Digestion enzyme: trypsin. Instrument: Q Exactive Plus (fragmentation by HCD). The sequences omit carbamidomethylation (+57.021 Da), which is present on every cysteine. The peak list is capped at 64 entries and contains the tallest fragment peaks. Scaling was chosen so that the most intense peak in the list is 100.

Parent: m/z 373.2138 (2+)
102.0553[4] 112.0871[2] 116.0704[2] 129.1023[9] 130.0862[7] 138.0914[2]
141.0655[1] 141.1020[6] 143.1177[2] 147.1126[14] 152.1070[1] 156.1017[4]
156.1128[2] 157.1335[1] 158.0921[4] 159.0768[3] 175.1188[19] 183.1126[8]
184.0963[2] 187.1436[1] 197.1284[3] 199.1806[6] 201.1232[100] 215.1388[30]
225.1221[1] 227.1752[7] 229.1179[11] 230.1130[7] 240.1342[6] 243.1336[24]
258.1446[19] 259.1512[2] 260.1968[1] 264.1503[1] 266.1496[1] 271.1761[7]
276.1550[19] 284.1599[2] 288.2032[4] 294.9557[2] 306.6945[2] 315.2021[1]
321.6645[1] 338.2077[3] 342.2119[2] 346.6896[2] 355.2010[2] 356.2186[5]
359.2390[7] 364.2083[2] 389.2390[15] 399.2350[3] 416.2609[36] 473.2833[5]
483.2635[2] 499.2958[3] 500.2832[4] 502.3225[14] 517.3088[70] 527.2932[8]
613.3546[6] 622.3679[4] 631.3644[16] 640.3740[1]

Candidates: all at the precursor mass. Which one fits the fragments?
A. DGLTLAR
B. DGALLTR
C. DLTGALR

Selected: C, DLTGALR. Match counts for b and y ions: 2 for A, 1 for B and 6 for C.

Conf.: 98%
Explained peaks:
112.09,immonium R-NH3
141.07,int(TG-H2O)
158.09,y1-NH3+
159.08,int(TG)
175.12,y1+
187.14,int(LT-CO)
197.13,int(LT-H2O)
201.12,a2+
215.14,int(LT)
229.12,b2+
230.11,int(TGA)
271.18,y2-NH3+
288.20,y2+
306.69,y6-H2O++
342.21,y3-NH3+
359.24,y3+
364.21,p-H2O++
399.24,y4-NH3+
416.26,y4+
499.30,y5-H2O+
500.28,y5-NH3+
517.31,y5+